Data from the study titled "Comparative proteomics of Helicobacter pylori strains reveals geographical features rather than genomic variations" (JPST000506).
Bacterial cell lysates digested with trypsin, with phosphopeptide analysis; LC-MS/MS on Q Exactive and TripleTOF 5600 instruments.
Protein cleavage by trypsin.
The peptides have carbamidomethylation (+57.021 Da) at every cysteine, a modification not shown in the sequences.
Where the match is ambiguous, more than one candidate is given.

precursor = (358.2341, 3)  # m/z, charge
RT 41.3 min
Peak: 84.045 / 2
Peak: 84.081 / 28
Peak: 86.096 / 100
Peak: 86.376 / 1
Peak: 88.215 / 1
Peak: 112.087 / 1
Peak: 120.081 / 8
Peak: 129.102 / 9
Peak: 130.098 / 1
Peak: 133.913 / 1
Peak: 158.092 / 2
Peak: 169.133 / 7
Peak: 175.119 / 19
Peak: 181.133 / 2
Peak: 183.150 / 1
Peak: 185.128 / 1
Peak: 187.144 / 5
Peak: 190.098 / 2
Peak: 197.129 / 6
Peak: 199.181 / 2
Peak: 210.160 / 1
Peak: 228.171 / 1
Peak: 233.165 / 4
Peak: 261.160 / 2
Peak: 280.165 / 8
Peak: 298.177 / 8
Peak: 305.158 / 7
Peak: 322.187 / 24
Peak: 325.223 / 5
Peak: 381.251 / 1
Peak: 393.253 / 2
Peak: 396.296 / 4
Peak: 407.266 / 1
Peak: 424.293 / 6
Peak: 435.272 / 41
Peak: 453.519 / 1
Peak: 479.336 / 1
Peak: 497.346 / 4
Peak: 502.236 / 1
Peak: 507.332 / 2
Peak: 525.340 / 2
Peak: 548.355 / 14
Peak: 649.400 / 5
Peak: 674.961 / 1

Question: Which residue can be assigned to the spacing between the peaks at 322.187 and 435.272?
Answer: The match is leucine or isoleucine (L/I): gap 113.085, residue mass 113.084.

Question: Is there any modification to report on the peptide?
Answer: None to report.

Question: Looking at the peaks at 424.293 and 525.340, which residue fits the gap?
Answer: The two peaks differ by 101.047; this matches threonine (T), residue mass 101.048.

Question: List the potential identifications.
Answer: {"KVPVTILFR": 0.99}

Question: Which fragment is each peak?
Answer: immonium K-NH3 84.081 | immonium L/I 86.096 | immonium R-NH3 112.087 | immonium F 120.081 | y1-NH3 158.092 | internal VP-CO 169.133 | y1 175.119 | internal VP 197.129 | b2-H2O 210.160 | b2 228.171 | internal LF-CO 233.165 | internal LF 261.160 | internal PVT-H2O 280.165 | internal PVT 298.177 | y2-NH3 305.158 | y2 322.187 | b3 325.223 | a4 396.296 | b4-NH3 407.266 | b4 424.293 | y3 435.272 | a5 497.346 | b5-H2O 507.332 | b5 525.340 | y4 548.355 | y5 649.400

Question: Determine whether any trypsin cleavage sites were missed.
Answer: It contains 1, located after K1.

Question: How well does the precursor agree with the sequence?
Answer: The error is 0.0 ppm, given a calculated m/z of 358.2341.

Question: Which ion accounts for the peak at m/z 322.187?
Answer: What appears at m/z 322.187 is y2, namely the last 2 residues (FR), charge 1+.

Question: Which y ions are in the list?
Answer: y1, y2, y3, y4 and y5.